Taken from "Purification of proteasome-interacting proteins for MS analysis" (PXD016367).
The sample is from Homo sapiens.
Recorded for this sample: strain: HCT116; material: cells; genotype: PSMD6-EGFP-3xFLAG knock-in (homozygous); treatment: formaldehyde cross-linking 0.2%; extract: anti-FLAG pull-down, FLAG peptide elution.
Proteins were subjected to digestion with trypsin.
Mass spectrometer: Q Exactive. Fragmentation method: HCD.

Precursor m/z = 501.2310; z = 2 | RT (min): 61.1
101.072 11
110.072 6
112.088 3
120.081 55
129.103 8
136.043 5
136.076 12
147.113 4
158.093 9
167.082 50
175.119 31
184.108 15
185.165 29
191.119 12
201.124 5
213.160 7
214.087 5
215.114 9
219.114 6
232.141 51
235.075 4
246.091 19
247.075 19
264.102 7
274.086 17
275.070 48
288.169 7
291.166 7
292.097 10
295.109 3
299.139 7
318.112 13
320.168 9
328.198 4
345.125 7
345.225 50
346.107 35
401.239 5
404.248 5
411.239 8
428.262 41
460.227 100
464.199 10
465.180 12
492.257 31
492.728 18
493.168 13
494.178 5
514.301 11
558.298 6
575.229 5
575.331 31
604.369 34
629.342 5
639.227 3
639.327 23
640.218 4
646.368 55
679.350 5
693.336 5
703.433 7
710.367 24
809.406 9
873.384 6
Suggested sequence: QM(+31.99)AFM(+15.99)LGR
Posterior probability: 90%
Precursor mass error: +0.4 ppm
Matched intensity: 56%
Bonds covered: 6 of 7
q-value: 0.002
Protein: 26S proteasome non-ATPase regulatory subunit 2 (PSMD2, Q13200)
Residues: 293-300
Organism: Homo sapiens
Observed mass: 1000.447 Da
Peak labels:
101.072 11 a1
110.072 6 ?
112.088 3 immonium R-NH3
120.081 55 immonium F
129.103 8 ?
136.043 5 ?
136.076 12 ?
147.113 4 ?
158.093 9 y1-NH3
167.082 50 ?
175.119 31 y1
184.108 15 ?
185.165 29 ?
191.119 12 int. AF-CO
201.124 5 ?
213.160 7 ?
214.087 5 ?
215.114 9 y2-NH3
219.114 6 int. AF
232.141 51 y2
235.075 4 int. M(+31.99)A
246.091 19 ?
247.075 19 ?
264.102 7 a2
274.086 17 b2-H2O
275.070 48 b2-NH3
288.169 7 y5-CH4SO++
291.166 7 ?
292.097 10 b2
295.109 3 int. FM(+15.99)
299.139 7 ?
318.112 13 ?
320.168 9 y5++
328.198 4 y3-NH3
345.125 7 b3-H2O
345.225 50 y3
346.107 35 b3-NH3
401.239 5 ?
404.248 5 ?
411.239 8 ?
428.262 41 y4-CH4SO
460.227 100 ?
464.199 10 ?
465.180 12 ?
492.257 31 y4
492.728 18 ?
493.168 13 ?
494.178 5 ?
514.301 11 ?
558.298 6 ?
575.229 5 ?
575.331 31 y5-CH4SO
604.369 34 ?
629.342 5 ?
639.227 3 b5-H2O
639.327 23 y5
640.218 4 b5-NH3
646.368 55 y6-CH4SO
679.350 5 ?
693.336 5 y6-NH3
703.433 7 ?
710.367 24 y6
809.406 9 ?
873.384 6 ?